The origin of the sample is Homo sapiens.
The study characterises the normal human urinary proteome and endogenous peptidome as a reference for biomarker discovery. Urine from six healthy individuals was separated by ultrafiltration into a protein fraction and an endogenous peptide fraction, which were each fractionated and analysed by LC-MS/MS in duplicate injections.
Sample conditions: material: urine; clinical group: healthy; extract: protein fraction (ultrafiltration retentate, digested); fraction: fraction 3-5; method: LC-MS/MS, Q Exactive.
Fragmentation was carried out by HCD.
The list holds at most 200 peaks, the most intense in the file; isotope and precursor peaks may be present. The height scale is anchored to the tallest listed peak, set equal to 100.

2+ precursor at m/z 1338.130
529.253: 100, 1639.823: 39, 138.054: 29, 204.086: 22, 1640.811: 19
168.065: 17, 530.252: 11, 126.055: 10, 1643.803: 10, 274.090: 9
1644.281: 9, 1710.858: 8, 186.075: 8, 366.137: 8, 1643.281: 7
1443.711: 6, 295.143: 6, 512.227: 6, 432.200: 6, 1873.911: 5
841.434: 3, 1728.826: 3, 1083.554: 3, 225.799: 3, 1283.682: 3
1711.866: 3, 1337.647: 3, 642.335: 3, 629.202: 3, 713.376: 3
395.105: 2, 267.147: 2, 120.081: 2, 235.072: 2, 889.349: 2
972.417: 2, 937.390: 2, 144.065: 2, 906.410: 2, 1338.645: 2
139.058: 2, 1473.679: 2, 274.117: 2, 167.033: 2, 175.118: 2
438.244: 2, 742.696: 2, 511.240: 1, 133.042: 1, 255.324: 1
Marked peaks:
175.118  y1 +R
432.200  y3 +PC(+57.02)
529.253  y4 +P
642.335  y5 +I
713.376  y6 +A
841.434  y7 +Q
1083.554  y9 +LE
1283.682  y11 +TV
1443.711  y12 +C(+57.02)
1639.823  y14 +PV
1710.858  y15 +A
1873.911  y16 +Y
295.143  b2 +FF
511.240  y4-H2O
512.227  y4-NH3
267.147  a2
235.072  internal SM(+15.99)
395.105  internal C(+57.02)SM(+15.99)
120.081  immonium F
133.042  immonium C(cam)
530.252  y4 isotope
1711.866  y15 isotope
Putative peptide: FFLC(+57.02)SM(+15.99)YAPVC(+57.02)TVLEQAIPPC(+57.02)R 0.50 / FFLC(+57.02)SM(+15.99)YAPVC(+57.02)TVLEQALPPC(+57.02)R 0.50